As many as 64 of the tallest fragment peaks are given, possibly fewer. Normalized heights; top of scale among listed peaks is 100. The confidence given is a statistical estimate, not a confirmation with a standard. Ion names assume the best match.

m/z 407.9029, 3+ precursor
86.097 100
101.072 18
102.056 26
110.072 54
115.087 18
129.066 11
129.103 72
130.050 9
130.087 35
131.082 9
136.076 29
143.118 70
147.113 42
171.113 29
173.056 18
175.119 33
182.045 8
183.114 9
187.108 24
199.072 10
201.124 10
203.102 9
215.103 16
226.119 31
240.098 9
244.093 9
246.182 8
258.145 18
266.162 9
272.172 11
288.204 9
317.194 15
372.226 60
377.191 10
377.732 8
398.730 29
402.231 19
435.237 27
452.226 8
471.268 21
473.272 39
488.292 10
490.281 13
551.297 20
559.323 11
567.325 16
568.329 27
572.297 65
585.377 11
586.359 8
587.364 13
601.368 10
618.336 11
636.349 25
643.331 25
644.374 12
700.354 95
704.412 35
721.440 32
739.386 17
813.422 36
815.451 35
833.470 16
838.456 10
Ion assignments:
y1 +K	147.113
y3 +PQ	372.226
y4 +T	473.272
y5 +I	586.359
b2 +HK	266.162
b5 +LEQ	636.349
y1-H2O	129.103
y1-NH3	130.087
y2-NH3	258.145
b4-H2O	490.281
b5-H2O	618.336
precursor-NH3^3+	402.231
imm L/I	86.097
imm Q	101.072
imm E	102.056
imm H	110.072
Proposed peptide: HKLEQITPQK [0.99]
Modifications: none
Calculated monoisotopic mass: 1220.6877 Da
Error: -0.7 ppm
Bonds covered: 5 of 9
Protein's organism: Enterobacter cloacae
Observed mass: 1220.687 Da

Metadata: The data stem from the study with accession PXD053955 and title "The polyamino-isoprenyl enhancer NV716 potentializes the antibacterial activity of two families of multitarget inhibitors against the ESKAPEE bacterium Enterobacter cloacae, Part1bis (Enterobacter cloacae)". This one is from Enterobacter cloacae. Sample details: strain: ATCC 23355; material: cell lysate; extract: streptavidin enrichment of click-labelled proteins. For digestion, trypsin was used. Instrument = Q Exactive Plus. Charge deconvolution was applied to those fragments whose charge was readable.